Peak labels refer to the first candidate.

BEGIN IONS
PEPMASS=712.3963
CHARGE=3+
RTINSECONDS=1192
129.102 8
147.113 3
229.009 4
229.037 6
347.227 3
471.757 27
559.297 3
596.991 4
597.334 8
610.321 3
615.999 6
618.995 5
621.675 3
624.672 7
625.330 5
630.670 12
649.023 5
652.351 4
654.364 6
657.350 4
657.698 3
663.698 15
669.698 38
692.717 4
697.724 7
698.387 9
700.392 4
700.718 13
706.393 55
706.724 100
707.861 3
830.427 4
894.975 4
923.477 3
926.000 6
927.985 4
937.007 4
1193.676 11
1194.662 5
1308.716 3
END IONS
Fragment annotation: 129.10: y(1)-H2O+, 147.11: y(1)+, 347.23: y(3)+, 471.76: b(8)++, 597.33: y(11)++, 657.35: b(11)++, 669.70: y(18)+++, 706.39: prec-H2O+++, 706.72: prec-NH3+++, 894.98: b(16)++, 926.00: y(17)++, 937.01: b(17)-NH3++, 1193.68: y(11)+, 1308.72: y(12)+
What it could be:
* KRAVSREDSQRPGAHLTVK [90%]
Modified residues: none
Elemental formula: C89H155N33O28
Calculated mass: 2134.1719 Da
Error: -2.3 ppm
Matched intensity: 65%
Bonds covered: 7 of 18
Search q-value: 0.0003

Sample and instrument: Source organism: Homo sapiens. Sample details: material: frontal cortex; clinical group: Alzheimer's disease. Enzyme used for proteolysis: Lys-N. The mass spectrometer used was Orbitrap Eclipse, with HCD as the fragmentation method.